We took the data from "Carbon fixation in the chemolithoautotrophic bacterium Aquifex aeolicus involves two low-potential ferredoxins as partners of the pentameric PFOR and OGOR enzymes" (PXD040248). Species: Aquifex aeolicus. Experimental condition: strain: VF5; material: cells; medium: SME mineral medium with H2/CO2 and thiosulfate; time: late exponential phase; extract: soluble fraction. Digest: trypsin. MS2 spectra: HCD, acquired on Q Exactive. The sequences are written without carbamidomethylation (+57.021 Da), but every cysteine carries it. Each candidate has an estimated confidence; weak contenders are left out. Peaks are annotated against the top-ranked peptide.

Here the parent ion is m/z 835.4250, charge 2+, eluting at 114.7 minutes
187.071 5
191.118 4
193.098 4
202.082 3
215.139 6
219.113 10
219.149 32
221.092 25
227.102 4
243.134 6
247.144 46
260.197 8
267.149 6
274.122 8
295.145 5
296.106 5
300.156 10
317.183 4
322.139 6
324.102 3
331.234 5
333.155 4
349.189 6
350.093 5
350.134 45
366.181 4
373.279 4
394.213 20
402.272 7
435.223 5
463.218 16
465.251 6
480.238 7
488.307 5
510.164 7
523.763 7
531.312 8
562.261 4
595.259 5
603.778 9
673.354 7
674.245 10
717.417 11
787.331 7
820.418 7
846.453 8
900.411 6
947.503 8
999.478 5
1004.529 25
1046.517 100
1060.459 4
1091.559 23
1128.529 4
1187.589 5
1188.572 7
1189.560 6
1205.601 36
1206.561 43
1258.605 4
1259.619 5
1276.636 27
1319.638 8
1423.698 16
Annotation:
191.12: int. FA-CO
202.08: int. NS
219.11: int. FA
219.15: a(2)
247.14: b(2)
260.20: y(2)
267.15: int. FF-CO
295.15: int. FF
300.16: int. VEA
331.23: y(3)
333.16: int. FAN
366.18: int. FFA
394.21: b(3)
402.27: y(4)
465.25: b(4)
531.31: y(5)
562.26: b(5)-NH3
717.42: y(7)
846.45: y(8)
947.50: y(9)
1004.53: y(10)
1091.56: y(11)
1187.59: y(12)-H2O
1188.57: y(12)-NH3
1205.60: y(12)
1259.62: y(13)-NH3
1276.64: y(13)
1423.70: y(14)
Ranking:
1. VFFANSGTESVEAAIK - 99%
Error: -0.3 ppm
Intensity explained: 47%
Bonds covered: 12 of 15
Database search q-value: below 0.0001
From protein: Acetylornithine aminotransferase (argD, O66442)
Protein's organism: Aquifex aeolicus
Precursor neutral mass: 1668.835 Da
Probable second peptide in the scan: YGELCPECTADLLK (2+), giving b(2) 221.09, b(3) 350.13, y(3) 373.28, b(4) 463.22, y(4) 488.31, y(7) 820.42, y(9) 1046.52, y(11) 1319.64